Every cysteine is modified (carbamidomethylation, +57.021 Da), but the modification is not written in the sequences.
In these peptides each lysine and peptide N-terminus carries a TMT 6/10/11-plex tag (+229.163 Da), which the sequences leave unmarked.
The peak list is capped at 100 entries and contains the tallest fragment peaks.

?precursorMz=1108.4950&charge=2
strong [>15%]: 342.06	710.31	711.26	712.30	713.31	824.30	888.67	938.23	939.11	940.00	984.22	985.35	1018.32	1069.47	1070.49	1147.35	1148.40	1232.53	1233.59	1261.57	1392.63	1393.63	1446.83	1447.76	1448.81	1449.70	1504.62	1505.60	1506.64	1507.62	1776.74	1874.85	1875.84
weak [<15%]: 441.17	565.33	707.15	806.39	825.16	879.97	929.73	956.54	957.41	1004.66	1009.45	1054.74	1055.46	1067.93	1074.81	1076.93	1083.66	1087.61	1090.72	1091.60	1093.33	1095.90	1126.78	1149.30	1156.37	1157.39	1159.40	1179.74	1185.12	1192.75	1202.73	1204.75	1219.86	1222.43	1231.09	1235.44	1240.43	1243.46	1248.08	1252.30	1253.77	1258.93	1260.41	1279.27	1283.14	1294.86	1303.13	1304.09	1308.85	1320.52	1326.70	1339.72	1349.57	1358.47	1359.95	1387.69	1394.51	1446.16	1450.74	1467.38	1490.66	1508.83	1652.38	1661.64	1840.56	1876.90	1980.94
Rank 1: FSTM[Oxidation]PFLYCNPGDVCY
ID confidence: very high
Chemical formula: C97[13C]4H143N20[15N]O29S3
Calculated monoisotopic mass: 2214.9627 Da
Precursor error: +5.7 ppm
Matched intensity: 35%
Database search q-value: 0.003
Annotation: 342.06 [y2], 441.17 [y3], 710.31 [y6], 824.30 [y7], 984.22 [y8], 1147.35 [y9], 1260.41 [y10], 1504.62 [y12], 565.33 [b3], 712.30 [b4], 956.54 [b6], 1069.47 [b7], 1232.53 [b8], 1392.63 [b9], 1506.64 [b10], 1874.85 [b14], 806.39 [y7-18], 1243.46 [y10-17], 711.26 [y6 iso1], 713.31 [b4 iso1], 825.16 [y7 iso1], 985.35 [y8 iso1], 1070.49 [b7 iso1]

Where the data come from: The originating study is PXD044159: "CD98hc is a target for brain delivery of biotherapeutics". This sample is of Homo sapiens origin. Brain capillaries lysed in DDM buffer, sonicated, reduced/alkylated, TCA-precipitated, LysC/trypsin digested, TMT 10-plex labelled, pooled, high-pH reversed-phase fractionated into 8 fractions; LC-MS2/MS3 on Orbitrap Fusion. The proteins underwent trypsin digestion. Spectra from Orbitrap Fusion, fragmentation method CID. The fragment scans are low resolution (about ±0.5 m/z).